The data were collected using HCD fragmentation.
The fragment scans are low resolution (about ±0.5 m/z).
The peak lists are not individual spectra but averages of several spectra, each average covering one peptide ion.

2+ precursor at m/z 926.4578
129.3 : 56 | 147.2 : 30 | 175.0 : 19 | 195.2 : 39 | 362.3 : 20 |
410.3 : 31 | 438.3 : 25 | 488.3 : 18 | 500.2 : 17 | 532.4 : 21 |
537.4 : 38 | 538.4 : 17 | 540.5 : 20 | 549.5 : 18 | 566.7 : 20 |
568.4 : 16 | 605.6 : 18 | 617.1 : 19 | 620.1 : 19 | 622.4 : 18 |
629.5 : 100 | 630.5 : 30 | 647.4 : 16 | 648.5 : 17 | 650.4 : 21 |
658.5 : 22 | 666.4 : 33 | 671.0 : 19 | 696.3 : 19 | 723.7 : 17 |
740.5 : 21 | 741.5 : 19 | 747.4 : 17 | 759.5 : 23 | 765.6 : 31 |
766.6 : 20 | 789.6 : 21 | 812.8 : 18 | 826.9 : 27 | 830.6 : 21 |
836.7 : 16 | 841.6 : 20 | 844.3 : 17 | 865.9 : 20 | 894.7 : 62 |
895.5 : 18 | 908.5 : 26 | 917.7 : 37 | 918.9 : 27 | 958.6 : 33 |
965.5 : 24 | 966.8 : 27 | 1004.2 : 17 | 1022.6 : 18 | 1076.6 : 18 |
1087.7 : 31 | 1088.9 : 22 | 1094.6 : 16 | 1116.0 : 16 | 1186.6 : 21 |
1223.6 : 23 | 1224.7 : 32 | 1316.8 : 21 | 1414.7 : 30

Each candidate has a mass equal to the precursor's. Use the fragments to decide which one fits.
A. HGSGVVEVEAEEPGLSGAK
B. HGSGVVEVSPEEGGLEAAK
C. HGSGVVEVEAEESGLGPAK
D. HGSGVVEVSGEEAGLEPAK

Candidate A, HGSGVVEVEAEEPGLSGAK.

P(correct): 0.99
Fragment ions: 147.2: y1, 195.2: b2, 362.3: y4, 410.3: a5, 438.3: b5, 532.4: y6, 537.4: b6, 538.4: b6 isotope, 629.5: y7, 630.5: y7 isotope, 648.5: b7-H2O, 658.5: y13^2, 666.4: b7, 740.5: y8-H2O, 765.6: b8, 789.6: b16^2, 894.7: b9, 895.5: b9 isotope, 917.7: p-H2O^2, 958.6: y10, 965.5: b10, 1076.6: b11-H2O, 1087.7: y11, 1094.6: b11, 1186.6: y12, 1223.6: b12, 1414.7: y14